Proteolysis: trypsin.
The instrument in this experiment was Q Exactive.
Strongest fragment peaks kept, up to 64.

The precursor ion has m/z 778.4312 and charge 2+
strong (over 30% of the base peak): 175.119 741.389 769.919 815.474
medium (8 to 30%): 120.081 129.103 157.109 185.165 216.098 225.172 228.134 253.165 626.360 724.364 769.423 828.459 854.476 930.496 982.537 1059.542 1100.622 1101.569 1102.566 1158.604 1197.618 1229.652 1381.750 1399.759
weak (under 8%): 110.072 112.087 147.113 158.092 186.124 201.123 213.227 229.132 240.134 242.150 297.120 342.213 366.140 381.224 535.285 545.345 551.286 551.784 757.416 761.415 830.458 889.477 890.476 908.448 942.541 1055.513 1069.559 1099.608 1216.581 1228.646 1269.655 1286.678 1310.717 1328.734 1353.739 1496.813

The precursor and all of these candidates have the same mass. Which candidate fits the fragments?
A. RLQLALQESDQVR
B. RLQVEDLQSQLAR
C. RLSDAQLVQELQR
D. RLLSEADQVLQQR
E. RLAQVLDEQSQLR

Choose B, RLQVEDLQSQLAR. b and y ions matched to peaks: 5 for A, 16 for B, 4 for C, 4 for D and 4 for E.

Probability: 99%
Fragment matches: 112.087 (immonium R-NH3), 157.109 (y1-H2O), 158.092 (y1-NH3), 175.119 (y1), 216.098 (internal-QS), 229.132 (y2-NH3), 242.150 (internal-LQ), 253.165 (b2-NH3), 342.213 (y3-NH3), 381.224 (b3-NH3), 535.285 (b9++), 626.360 (b5), 724.364 (b6-NH3), 741.389 (b6), 769.423 (p-H2O++), 769.919 (p-NH3++), 815.474 (y7), 854.476 (b7), 930.496 (y8), 982.537 (b8), 1059.542 (y9), 1069.559 (b9), 1158.604 (y10), 1197.618 (b10), 1269.655 (y11-NH3), 1286.678 (y11), 1310.717 (b11), 1381.750 (b12), 1399.759 (y12)
Further peaks fit a co-eluting peptide: LNVEGTLPADLKER, charge 2, m/z 777.93; its peaks: 228.134 (b2), 545.345 (y4), 828.459 (y7), 1099.608 (y10), 1228.646 (y11)